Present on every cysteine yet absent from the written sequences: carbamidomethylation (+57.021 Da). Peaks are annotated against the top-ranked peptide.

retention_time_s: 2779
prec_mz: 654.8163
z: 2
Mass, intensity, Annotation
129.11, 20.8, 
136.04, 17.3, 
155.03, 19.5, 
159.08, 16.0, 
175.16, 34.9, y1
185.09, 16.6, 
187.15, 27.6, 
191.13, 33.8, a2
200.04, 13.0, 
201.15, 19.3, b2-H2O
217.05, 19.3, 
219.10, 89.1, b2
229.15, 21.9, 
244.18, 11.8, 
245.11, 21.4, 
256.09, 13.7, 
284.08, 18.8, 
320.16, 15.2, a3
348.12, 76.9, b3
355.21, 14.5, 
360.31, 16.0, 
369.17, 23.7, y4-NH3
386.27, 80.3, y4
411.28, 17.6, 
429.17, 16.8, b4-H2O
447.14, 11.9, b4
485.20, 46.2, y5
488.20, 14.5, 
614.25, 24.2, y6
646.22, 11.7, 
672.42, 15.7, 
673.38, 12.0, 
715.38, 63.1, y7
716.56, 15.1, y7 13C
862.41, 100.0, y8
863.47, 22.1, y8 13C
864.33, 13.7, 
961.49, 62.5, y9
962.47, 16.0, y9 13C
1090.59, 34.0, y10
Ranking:
#1 M(ox)AEVFTEVPGGR 0.99
Modifications: oxidation on M1; Molecular formula: C56H89N15O19S; Theoretical neutral mass: 1307.6180 Da; Error: +0.0 ppm; Matched intensity: 69%; Bonds covered: 8 of 11; Neutral mass: 1307.618 Da

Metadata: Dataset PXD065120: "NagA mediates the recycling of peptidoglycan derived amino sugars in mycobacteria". Sample species: Mycolicibacterium smegmatis. Sample conditions: material: whole cells; medium: Middlebrook 7H9; time: mid-exponential phase (OD600 0.8); genotype: nagA deletion mutant. Digest: trypsin. The instrument used was Orbitrap Fusion. Fragment m/z values are accurate only to about 0.5.